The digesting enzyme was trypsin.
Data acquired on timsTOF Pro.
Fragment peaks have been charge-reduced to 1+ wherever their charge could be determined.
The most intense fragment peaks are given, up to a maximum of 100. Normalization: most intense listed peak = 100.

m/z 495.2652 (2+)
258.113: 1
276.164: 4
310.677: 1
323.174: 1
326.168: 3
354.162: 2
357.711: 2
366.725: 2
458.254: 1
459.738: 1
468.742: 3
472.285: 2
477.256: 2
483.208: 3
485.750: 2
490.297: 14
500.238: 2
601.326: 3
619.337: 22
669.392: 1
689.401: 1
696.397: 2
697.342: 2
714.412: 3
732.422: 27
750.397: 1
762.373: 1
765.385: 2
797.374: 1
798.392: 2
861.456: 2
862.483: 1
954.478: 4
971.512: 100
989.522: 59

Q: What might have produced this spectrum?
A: QELEK[+86.0368]TR
Probability correct: 90%
Close rivals: n/a

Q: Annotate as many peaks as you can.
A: 276.164 = y2 +TR | 490.297 = y3 +K[+86.0368] | 619.337 = y4 +E | 732.422 = y5 +L | 861.456 = y6 +E | 258.113 = b2 +QE | 500.238 = b4 +LE | 472.285 = y3-18 | 601.326 = y4-18 | 714.412 = y5-18 | 357.711 = y5-18^2+ | 354.162 = b3-17 | 483.208 = b4-17 | 697.342 = b5-17 | 798.392 = b6-17 | 989.522 = parent

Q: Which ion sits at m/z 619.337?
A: Ion y4 is the peak at m/z 619.337: the last 4 residues (EKTR), charge 1+.

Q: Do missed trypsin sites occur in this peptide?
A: No missed cleavages.

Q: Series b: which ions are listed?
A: b2 and b4.

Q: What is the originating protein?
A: Protein fantom (Rpgrip1l, Q8CG73), residues 507 to 513; it is shared, with other genes numbering 1.